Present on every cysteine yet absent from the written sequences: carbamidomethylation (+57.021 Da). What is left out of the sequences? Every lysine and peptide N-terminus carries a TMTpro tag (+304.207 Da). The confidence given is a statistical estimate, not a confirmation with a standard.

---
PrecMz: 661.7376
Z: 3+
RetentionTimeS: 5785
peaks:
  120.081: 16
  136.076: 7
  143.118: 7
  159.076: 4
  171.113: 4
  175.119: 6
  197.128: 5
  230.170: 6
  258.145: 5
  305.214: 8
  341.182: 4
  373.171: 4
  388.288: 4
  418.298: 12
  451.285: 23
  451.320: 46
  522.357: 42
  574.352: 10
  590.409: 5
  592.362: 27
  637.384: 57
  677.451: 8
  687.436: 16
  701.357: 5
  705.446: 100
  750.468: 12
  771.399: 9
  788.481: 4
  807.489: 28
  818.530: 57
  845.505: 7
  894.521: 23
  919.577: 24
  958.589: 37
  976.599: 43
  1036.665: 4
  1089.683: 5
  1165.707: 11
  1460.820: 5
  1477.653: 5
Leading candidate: ISSLITGLSGLDAK, probability 99%
Error: +0.0 ppm
Matched intensity: 82%
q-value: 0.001
Peptide ends: one end was not made by the enzyme
Peak assignments: 451.320 y1, 522.357 y2, 637.384 y3, 750.468 y4, 807.489 y5, 894.521 y6, 418.298 b1, 592.362 b3, 705.446 b4, 818.530 b5, 919.577 b6, 976.599 b7, 1089.683 b8, 574.352 b3-H2O, 687.436 b4-H2O, 958.589 b7-H2O, 677.451 a4, 143.118 int(GL-CO), 159.076 int(TG), 171.113 int(GL), 258.145 int(GLS), 373.171 int(SGLD), 305.214 tag ion

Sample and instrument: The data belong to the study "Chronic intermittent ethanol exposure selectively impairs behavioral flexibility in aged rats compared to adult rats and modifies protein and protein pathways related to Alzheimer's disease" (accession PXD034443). The sample originates from Rattus norvegicus. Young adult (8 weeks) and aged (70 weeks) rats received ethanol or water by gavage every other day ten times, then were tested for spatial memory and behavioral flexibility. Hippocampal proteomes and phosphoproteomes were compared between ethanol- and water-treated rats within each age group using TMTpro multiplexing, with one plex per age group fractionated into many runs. Sample conditions: material: hippocampus; time: aged (70 weeks old at start); tmt mix: ethanol gavage and water gavage rats; fraction: 23. Cleavage enzyme: trypsin. Run on Q Exactive HF.